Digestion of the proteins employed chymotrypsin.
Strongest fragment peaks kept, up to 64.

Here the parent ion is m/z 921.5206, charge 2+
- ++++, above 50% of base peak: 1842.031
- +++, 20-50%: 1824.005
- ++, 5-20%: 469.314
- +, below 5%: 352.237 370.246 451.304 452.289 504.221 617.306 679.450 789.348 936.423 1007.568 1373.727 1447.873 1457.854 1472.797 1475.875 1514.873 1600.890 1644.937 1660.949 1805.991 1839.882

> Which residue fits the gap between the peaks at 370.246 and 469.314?
Gap of 99.068 observed, consistent with residue mass 99.068 for valine (V).

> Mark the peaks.
352.237 b3-18, 370.246 b3, 451.304 b4-18, 452.289 b4-17, 469.314 b4, 504.221 y4, 617.306 y5, 679.450 b6, 789.348 y7, 936.423 y8, 1373.727 y12, 1447.873 a13, 1457.854 b13-18, 1472.797 y13, 1475.875 b13, 1600.890 y14, 1660.949 b15, 1842.031 p

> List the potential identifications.
QLKVPIKVFGDIHGQY, 0.99

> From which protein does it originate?
Serine/threonine-protein phosphatase BSU1 (BSU1, Q9LR78), residues 500 to 515; the same sequence is also encoded elsewhere (other genes: 2).

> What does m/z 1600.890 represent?
m/z 1600.890, ion y14, the last 14 residues (KVPIKVFGDIHGQY), charge 1+.